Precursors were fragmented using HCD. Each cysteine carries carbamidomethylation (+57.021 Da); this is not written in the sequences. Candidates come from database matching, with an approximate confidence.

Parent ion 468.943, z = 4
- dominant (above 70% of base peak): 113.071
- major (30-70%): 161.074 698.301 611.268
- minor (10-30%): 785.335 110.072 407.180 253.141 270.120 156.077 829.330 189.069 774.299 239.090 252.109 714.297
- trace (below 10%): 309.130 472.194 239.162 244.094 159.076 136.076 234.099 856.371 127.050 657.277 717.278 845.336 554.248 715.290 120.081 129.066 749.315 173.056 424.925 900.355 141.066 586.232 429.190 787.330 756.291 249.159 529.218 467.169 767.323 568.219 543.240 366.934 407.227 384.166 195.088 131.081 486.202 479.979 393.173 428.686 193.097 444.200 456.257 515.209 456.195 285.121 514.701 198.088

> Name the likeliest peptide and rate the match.
GMGGHGYGGAGDASSGFHGGH
Chance of being right: 99%

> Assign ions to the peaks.
immonium H: 110.072
immonium F: 120.081
int GA: 129.066
int AS-CO: 131.081
immonium Y: 136.076
int AS-H2O: 141.066
y(1): 156.077
int AS: 159.076
a(2): 161.074
int GD: 173.056
b(2): 189.069
y(2)-H2O: 195.088
int AGD: 244.094
y(3)-H2O: 252.109
y(3): 270.120
int GGHG: 309.130
y(8)-H2O++: 384.166
y(8)++: 393.173
y(4): 407.180
y(9)++: 428.686
int SGFH: 429.190
y(10)++: 486.202
y(5): 554.248
y(6): 611.268
y(7): 698.301
b(8): 717.278
b(9)-H2O: 756.291
y(8)-H2O: 767.323
b(9): 774.299
y(8): 785.335
b(10): 845.336
y(9): 856.371

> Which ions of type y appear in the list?
y1, y3, y4, y5, y6, y7, y8, y9 and y10.

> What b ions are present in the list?
b2, b8, b9 and b10.

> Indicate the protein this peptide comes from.
Heterogeneous nuclear ribonucleoprotein H3 (HNRNPH3, P31942), residues 175 to 195.